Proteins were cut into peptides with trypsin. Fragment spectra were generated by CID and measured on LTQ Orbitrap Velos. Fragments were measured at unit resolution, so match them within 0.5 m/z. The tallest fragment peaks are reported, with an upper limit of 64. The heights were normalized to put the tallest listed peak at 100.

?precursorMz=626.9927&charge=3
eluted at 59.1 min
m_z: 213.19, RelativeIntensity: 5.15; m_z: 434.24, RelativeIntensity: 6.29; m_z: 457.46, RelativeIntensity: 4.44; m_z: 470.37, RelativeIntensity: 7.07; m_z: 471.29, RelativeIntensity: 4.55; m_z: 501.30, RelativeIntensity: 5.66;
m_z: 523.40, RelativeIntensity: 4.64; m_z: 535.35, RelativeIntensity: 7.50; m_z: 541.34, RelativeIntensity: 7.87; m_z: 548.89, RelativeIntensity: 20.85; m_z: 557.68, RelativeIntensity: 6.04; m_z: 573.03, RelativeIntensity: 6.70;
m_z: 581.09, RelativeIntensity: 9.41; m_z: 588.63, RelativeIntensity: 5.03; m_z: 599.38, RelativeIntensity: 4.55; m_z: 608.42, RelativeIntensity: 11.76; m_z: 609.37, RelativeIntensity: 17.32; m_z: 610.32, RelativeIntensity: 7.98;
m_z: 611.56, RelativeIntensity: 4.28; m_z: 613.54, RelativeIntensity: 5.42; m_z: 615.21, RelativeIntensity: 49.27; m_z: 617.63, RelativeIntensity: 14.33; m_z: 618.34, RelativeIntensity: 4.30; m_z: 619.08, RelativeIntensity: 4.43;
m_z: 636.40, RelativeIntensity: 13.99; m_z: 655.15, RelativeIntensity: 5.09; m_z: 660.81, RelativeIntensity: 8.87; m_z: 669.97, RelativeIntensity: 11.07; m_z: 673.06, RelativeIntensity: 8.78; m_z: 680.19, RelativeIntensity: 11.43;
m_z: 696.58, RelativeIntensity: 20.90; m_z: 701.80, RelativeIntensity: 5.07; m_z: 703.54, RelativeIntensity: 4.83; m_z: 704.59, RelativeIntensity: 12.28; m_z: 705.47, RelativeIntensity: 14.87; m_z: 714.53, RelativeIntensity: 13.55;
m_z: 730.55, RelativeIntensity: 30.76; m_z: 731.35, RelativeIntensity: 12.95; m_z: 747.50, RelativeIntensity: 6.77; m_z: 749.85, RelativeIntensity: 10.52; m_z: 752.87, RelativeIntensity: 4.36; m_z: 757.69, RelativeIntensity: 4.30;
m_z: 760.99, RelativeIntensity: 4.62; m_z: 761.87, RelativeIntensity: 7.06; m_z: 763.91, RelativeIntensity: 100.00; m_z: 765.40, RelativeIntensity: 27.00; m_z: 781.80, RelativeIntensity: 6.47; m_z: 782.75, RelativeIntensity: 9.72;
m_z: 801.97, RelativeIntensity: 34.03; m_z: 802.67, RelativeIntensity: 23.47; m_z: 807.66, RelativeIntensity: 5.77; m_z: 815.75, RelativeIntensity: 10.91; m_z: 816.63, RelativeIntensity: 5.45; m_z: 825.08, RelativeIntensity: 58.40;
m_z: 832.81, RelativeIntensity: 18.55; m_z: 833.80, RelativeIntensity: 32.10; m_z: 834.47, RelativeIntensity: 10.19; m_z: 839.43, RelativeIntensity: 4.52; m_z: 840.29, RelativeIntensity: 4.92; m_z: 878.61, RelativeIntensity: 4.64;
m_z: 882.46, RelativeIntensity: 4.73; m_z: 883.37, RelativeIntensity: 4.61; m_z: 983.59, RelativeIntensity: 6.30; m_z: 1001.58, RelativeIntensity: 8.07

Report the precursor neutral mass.
Result 1877.956 Da; calc: (m/z − 1.00728) × 3.

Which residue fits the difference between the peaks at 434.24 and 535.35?
The residue matching the gap of 101.11 is threonine (T), residue mass 101.05.

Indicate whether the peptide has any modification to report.
No, nothing to report.

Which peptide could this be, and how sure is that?
LVGSIAPDFTLETTADTK
How sure: high, 99%

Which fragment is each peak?
434.24 -> y4 | 535.35 -> y5 | 636.40 -> y6 | 765.40 -> y7 | 878.61 -> y8 | 669.97 -> y12++ | 705.47 -> y13++ | 761.87 -> y14++ | 833.80 -> y16++ | 213.19 -> b2 | 470.37 -> b5 | 541.34 -> b6 | 1001.58 -> b10 | 501.30 -> b10++ | 673.06 -> b13++ | 618.34 -> y6-H2O | 660.81 -> y12-H2O++ | 696.58 -> y13-H2O++ | 825.08 -> y16-H2O++ | 523.40 -> b6-H2O | 882.46 -> b9-H2O | 548.89 -> b11-H2O++ | 714.53 -> b14-H2O++ | 749.85 -> b15-H2O++